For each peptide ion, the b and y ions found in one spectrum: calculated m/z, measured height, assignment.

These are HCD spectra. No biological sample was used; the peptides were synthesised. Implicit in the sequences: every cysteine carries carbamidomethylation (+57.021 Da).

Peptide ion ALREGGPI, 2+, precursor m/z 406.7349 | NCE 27
132.102 <1> (y(1))
185.128 <2> (b(2))
229.155 <20> (y(2))
286.176 <2> (y(3))
292.661 <2> (b(6)²⁺)
341.188 <8> (b(7)²⁺)
341.230 <3> (b(3))
343.198 <1> (y(4))
371.216 <2> (y(7)²⁺)
470.272 <2> (b(4))
472.240 <1> (y(5))
527.294 <4> (b(5))
584.315 <100> (b(6))
628.341 <17> (y(6))
681.368 <1> (b(7))
741.425 <5> (y(7))

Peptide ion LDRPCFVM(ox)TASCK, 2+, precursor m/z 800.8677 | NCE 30
147.113 <50> (y(1))
307.143 <100> (y(2))
385.219 <58> (b(3))
394.175 <93> (y(3))
465.213 <30> (y(4))
518.241 <8> (b(8)²⁺)
566.260 <39> (y(5))
568.765 <11> (b(9)²⁺)
686.812 <74> (y(11)²⁺)
713.296 <9> (y(6))
789.371 <11> (b(6))
888.440 <45> (b(7))
1035.475 <33> (b(8))
1136.523 <10> (b(9))
1207.560 <42> (b(10))
1216.516 <27> (y(10))
1294.592 <28> (b(11))

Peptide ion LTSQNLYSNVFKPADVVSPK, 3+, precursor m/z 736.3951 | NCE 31
147.113 <9> (y(1))
215.139 <47> (b(2))
244.166 <64> (y(2))
331.198 <30> (y(3))
406.729 <5> (y(8)²⁺)
430.266 <10> (y(4))
470.777 <5> (y(9)²⁺)
529.334 <19> (y(5))
544.273 <6> (b(5))
593.845 <2> (y(11)²⁺)
644.361 <5> (y(6))
650.867 <10> (y(12)²⁺)
657.357 <2> (b(6))
694.383 <26> (y(13)²⁺)
715.398 <5> (y(7))
775.914 <51> (y(14)²⁺)
812.451 <100> (y(8))
820.420 <2> (b(7))
832.456 <22> (y(15)²⁺)
889.478 <35> (y(16)²⁺)
907.452 <2> (b(8))
940.546 <19> (y(9))
953.507 <9> (y(17)²⁺)
997.023 <24> (y(18)²⁺)
1047.547 <11> (y(19)²⁺)
1087.615 <31> (y(10))
1120.563 <2> (b(10))
1186.683 <6> (y(11))
1300.726 <5> (y(12))
1387.758 <13> (y(13))
1550.821 <6> (y(14))

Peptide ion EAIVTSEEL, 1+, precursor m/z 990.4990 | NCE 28
201.087 <35> (b(2))
261.145 <8> (y(2))
314.171 <100> (b(3))
390.187 <11> (y(3))
413.239 <44> (b(4))
477.219 <11> (y(4))
514.287 <30> (b(5))
578.267 <35> (y(5))
601.319 <11> (b(6))
677.335 <21> (y(6))
730.362 <17> (b(7))
859.404 <24> (b(8))

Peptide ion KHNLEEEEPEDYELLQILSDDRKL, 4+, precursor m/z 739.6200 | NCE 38
132.102 <25> (y(1))
245.133 <3> (y(6)³⁺)
260.197 <13> (y(2))
266.161 <26> (b(2))
266.166 <26> (y(4)²⁺)
311.669 <5> (b(5)²⁺)
367.196 <8> (y(6)²⁺)
380.204 <14> (b(3))
416.298 <39> (y(3))
423.738 <10> (y(7)²⁺)
440.712 <12> (b(7)²⁺)
493.288 <13> (b(4))
531.325 <71> (y(4))
544.309 <4> (y(9)²⁺)
622.331 <14> (b(5))
646.352 <25> (y(5))
657.393 <6> (y(11)²⁺)
675.794 <13> (b(11)²⁺)
733.384 <100> (y(6))
751.373 <11> (b(6))
821.847 <10> (b(13)²⁺)
846.468 <93> (y(7))
878.389 <6> (b(14)²⁺)
880.416 <22> (b(7))
959.552 <55> (y(8))
1009.458 <31> (b(8))
1087.611 <35> (y(9))
1200.695 <19> (y(10))
1313.779 <7> (y(11))

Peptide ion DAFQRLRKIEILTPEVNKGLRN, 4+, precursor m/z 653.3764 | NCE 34
133.061 <15> (y(1))
187.071 <6> (b(2))
289.162 <6> (y(2))
294.185 <18> (y(5)²⁺)
334.140 <1> (b(3))
339.198 <1> (b(8)³⁺)
351.206 <23> (y(6)²⁺)
400.741 <23> (y(7)²⁺)
402.246 <10> (y(3))
414.238 <1> (y(11)³⁺)
419.907 <1> (b(10)³⁺)
444.246 <5> (b(7)²⁺)
457.602 <3> (b(11)³⁺)
459.267 <100> (y(4))
465.262 <2> (y(8)²⁺)
495.296 <2> (b(12)³⁺)
508.293 <4> (b(8)²⁺)
513.788 <39> (y(9)²⁺)
528.979 <6> (b(13)³⁺)
561.330 <11> (b(14)³⁺)
564.312 <5> (y(10)²⁺)
587.362 <39> (y(5))
604.344 <4> (b(15)³⁺)
618.299 <3> (b(5))
620.854 <16> (y(11)²⁺)
629.357 <25> (b(10)²⁺)
637.367 <1> (b(16)³⁺)
677.396 <2> (y(12)²⁺)
685.899 <17> (b(11)²⁺)
701.405 <47> (y(6))
742.441 <21> (b(12)²⁺)
792.965 <39> (b(13)²⁺)
798.459 <1> (y(14)²⁺)
800.474 <15> (y(7))
832.490 <1> (y(21)³⁺)
841.491 <1> (b(14)²⁺)
887.485 <1> (b(7))
906.012 <63> (b(15)²⁺)
929.516 <5> (y(8))
955.547 <10> (b(16)²⁺)
1012.568 <8> (b(17)²⁺)
1026.569 <9> (y(9))

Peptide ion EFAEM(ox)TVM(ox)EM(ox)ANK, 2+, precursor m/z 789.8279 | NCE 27
147.113 <15> (y(1))
261.156 <29> (y(2))
277.118 <40> (b(2))
332.193 <34> (y(3))
348.155 <19> (b(3))
477.198 <13> (b(4))
479.228 <26> (y(4))
551.732 <26> (y(9)²⁺)
608.271 <37> (y(5))
616.254 <19> (y(10)²⁺)
624.233 <15> (b(5))
651.772 <24> (y(11)²⁺)
725.281 <14> (b(6))
755.306 <100> (y(6))
824.349 <8> (b(7))
854.375 <55> (y(7))
955.422 <91> (y(8))
971.385 <7> (b(8))
1102.458 <67> (y(9))
1231.500 <43> (y(10))
1302.537 <27> (y(11))

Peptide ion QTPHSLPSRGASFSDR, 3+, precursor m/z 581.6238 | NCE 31
175.119 <15> (y(1))
230.114 <6> (b(2))
524.246 <1> (y(4))
540.265 <22> (y(10)²⁺)
596.807 <13> (y(11)²⁺)
611.278 <3> (y(5))
640.323 <53> (y(12)²⁺)
708.853 <20> (y(13)²⁺)
727.363 <1> (b(14)²⁺)
739.337 <4> (y(7))
757.379 <100> (y(14)²⁺)
807.903 <2> (y(15)²⁺)

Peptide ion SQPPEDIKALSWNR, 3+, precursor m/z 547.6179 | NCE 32
175.119 <3> (y(1))
216.098 <24> (b(2))
281.640 <1> (y(4)²⁺)
289.162 <1> (y(2))
313.151 <1> (b(3))
338.182 <1> (y(5)²⁺)
437.748 <2> (y(7)²⁺)
475.241 <3> (y(3))
494.290 <4> (y(8)²⁺)
551.804 <2> (y(9)²⁺)
562.273 <11> (y(4))
616.325 <3> (y(10)²⁺)
664.852 <31> (y(11)²⁺)
675.357 <7> (y(5))
676.846 <1> (b(12)²⁺)
713.378 <100> (y(12)²⁺)
746.394 <13> (y(6))
874.489 <7> (y(7))
895.452 <1> (b(8))
987.573 <4> (y(8))
1102.600 <2> (y(9))
1231.643 <2> (y(10))
1328.696 <2> (y(11))

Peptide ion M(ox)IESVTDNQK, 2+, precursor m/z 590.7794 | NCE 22
147.113 <5> (y(1))
261.127 <80> (b(2))
275.171 <3> (y(2))
389.214 <11> (y(3))
390.169 <53> (b(3))
460.720 <2> (y(8)²⁺)
477.201 <11> (b(4))
504.241 <14> (y(4))
517.262 <1> (y(9)²⁺)
576.270 <7> (b(5))
605.289 <66> (y(5))
677.317 <5> (b(6))
704.357 <20> (y(6))
791.389 <67> (y(7))
906.387 <2> (b(8))
920.432 <100> (y(8))
1033.516 <6> (y(9))
1034.446 <3> (b(9))

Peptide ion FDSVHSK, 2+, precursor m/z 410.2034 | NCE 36
147.113 <15> (y(1))
234.145 <49> (y(2))
263.103 <29> (b(2))
371.204 <100> (y(3))
470.272 <4> (y(4))
557.304 <41> (y(5))
672.331 <47> (y(6))

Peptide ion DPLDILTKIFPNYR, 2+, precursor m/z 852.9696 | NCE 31
175.119 <12> (y(1))
213.087 <10> (b(2))
326.171 <26> (b(3))
338.182 <2> (y(2))
441.198 <68> (b(4))
549.278 <40> (y(4))
554.282 <43> (b(5))
576.332 <5> (y(9)²⁺)
632.874 <17> (y(10)²⁺)
667.366 <26> (b(6))
690.388 <12> (y(11)²⁺)
696.346 <51> (y(5))
746.930 <5> (y(12)²⁺)
768.414 <15> (b(7))
795.456 <100> (y(13)²⁺)
809.430 <58> (y(6))
896.509 <3> (b(8))
937.525 <36> (y(7))
1009.593 <16> (b(9))
1038.573 <67> (y(8))
1151.657 <55> (y(9))
1156.661 <8> (b(10))
1264.741 <12> (y(10))
1379.768 <17> (y(11))
1492.852 <3> (y(12))

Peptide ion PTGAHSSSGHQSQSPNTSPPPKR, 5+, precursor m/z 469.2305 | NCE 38
175.119 <23> (y(1))
199.108 <5> (b(2))
232.616 <8> (b(5)²⁺)
249.163 <21> (y(4)²⁺)
297.690 <23> (y(5)²⁺)
327.166 <8> (b(4))
349.825 <7> (b(11)³⁺)
378.836 <5> (b(12)³⁺)
400.267 <36> (y(3))
421.522 <11> (b(13)³⁺)
450.532 <13> (b(14)³⁺)
460.204 <8> (b(10)²⁺)
464.225 <7> (b(5))
497.319 <89> (y(4))
524.234 <17> (b(11)²⁺)
567.750 <16> (b(12)²⁺)
594.372 <100> (y(5))
631.779 <18> (b(13)²⁺)
675.295 <11> (b(14)²⁺)
681.404 <11> (y(6))
780.843 <6> (b(16)²⁺)
782.452 <5> (y(7))
919.402 <5> (b(10))